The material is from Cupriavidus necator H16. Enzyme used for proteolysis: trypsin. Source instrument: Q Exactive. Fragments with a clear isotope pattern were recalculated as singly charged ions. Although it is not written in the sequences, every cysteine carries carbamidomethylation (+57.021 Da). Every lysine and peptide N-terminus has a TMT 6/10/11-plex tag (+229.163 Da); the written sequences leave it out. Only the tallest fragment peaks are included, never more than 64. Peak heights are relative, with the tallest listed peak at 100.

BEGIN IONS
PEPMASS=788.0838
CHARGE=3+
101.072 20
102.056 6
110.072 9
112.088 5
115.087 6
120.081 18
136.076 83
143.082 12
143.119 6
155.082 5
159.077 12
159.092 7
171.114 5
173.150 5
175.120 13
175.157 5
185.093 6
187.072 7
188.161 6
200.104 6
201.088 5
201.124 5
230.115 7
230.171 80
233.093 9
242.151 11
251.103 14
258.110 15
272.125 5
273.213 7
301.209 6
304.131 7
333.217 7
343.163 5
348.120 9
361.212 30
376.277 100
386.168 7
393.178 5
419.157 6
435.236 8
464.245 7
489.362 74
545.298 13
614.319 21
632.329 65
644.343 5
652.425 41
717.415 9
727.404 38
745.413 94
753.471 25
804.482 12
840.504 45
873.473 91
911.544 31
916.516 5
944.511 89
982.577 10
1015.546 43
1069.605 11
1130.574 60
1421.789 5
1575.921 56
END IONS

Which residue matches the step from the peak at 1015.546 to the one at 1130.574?
The step is 115.028; aspartate (D) has residue mass 115.027 and matches it.

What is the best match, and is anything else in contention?
MPSSLQAADYSAASTYLK
Chance of being right: 99%

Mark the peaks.
imm Q 101.072, internal AA-CO 115.087, imm Y 136.076, internal AA 143.082, internal SA 159.077, internal PS 185.093, internal AD 187.072, internal QA 200.104, internal SL 201.124, internal SAA 230.115, tag ion 230.171, internal YS-H2O 233.093, internal LQ 242.151, internal YS 251.103, internal AAD 258.110, internal PSS 272.125, a1 333.217, b1 361.212, y1 376.277, internal QAAD 386.168, internal YSAA 393.178, y2 489.362, b3 545.298, b4-H2O 614.319, b4 632.329, y3 652.425, a5 717.415, b5-H2O 727.404, b5 745.413, y4 753.471, y5 840.504, b6 873.473, y6 911.544, a7 916.516, b7 944.511, y7 982.577, b8 1015.546, y8 1069.605, b9 1130.574

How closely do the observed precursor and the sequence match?
The mass error is +0.2 ppm, as the calculated m/z is 788.0837.

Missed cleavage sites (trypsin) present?
None.